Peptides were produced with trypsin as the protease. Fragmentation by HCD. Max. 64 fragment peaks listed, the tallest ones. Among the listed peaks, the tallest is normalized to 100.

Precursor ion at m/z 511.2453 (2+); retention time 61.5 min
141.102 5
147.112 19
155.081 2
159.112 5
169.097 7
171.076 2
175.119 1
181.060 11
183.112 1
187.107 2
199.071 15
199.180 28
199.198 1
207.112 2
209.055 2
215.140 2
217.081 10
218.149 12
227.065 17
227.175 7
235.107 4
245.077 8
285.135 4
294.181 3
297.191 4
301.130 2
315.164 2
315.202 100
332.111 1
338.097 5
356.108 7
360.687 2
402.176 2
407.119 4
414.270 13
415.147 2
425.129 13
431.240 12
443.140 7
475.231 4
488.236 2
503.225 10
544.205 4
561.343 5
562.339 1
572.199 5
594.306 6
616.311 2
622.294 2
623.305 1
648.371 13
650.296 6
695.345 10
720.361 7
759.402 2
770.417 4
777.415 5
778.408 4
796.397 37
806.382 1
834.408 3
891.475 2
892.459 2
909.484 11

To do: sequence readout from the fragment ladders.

For precursor m/z 511.2453 and charge 2+: neutral mass 1020.476 Da.

Reading the y ions from the C-terminus, with water plus a proton (19.018) as the start:
y1 147.112: +128.094 = K
y2 218.149: +71.037 = A
y3 315.202: +97.053 = P
y4 414.270: +99.068 = V
y5 561.343: +147.073 = F
y6 648.371: +87.028 = S
y7 777.415: +129.044 = E
Taking the last y ion from MH+ leaves 244.07 = perhaps D + E, or M(+15.99) + P (order unknown)

Reading, N- to C-terminus: <244.07>ESFVPAK (unresolved stretches are given as masses).

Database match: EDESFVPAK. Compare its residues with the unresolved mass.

The gap of 244.07 is ED, calculated 244.070.
The peptide's calculated mass is 1020.476 Da.

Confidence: very high
Assignments: 147.112 is y1, 218.149 is y2, 315.202 is y3, 414.270 is y4, 561.343 is y5, 648.371 is y6, 777.415 is y7, 245.077 is b2, 297.191 is y3-H2O, 759.402 is y7-H2O, 227.065 is b2-H2O, 356.108 is b3-H2O, 443.140 is b4-H2O, 217.081 is a2, 141.102 is internal-PA-CO, 169.097 is internal-PA, 207.112 is internal-SF-CO, 235.107 is internal-SF, 332.111 is internal-DES